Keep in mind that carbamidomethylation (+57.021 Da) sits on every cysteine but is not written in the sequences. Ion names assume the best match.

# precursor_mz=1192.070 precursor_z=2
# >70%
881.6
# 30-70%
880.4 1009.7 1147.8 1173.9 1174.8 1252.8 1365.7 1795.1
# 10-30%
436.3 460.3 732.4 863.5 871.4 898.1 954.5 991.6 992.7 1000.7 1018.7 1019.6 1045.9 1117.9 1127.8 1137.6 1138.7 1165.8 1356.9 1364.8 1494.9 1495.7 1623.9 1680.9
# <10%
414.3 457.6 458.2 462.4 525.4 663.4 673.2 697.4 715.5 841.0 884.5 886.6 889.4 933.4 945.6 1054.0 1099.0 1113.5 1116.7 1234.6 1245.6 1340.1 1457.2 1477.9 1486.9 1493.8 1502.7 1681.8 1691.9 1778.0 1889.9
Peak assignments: 436.3 is y3 +K(+8)DR(+10), 697.4 is y5 +NF, 881.6 is y7 +PS, 1009.7 is y8 +Q, 1138.7 is y9 +E, 1252.8 is y10 +N, 1365.7 is y11 +I, 1494.9 is y12 +E, 1623.9 is y13 +E, 1680.9 is y14 +G, 841.0 is y14++, 1795.1 is y15 +N, 898.1 is y15++, 954.5 is y16++ +L, 1127.8 is y19++ +FAQ, 889.4 is b8, 1245.6 is b11 +EIN, 1502.7 is b13 +EQ, 863.5 is y7-H2O, 991.6 is y8-H2O, 992.7 is y8-NH3, 1234.6 is y10-H2O, 1477.9 is y12-NH3, 1778.0 is y15-NH3, 1889.9 is y16-H2O, 945.6 is y16-H2O++, 458.2 is b4-H2O, 871.4 is b8-H2O, 1000.7 is b9-H2O, 732.4 is a7, 1018.7 is b9 or y17++, 1495.7 is y12 isotope, 1681.8 is y14 isotope
Interpretation: EFAQLNGEEINEQPSNFK(+8)DR(+10) - 99%
Mods: a heavy SILAC label on K18 and a heavy SILAC label on R20 | Molecular formula: C89[13C]12H153N23[15N]6O37 | Calculated monoisotopic mass: 2382.1207 Da | Intensity explained: 55% | Taxon: Staphylococcus aureus | Precursor neutral mass: 2382.125 Da

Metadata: The sample was sourced from Staphylococcus aureus subsp. aureus str. Newman. Proteins were subjected to digestion with trypsin. Low-resolution MS/MS; allow 0.5 m/z on fragment masses.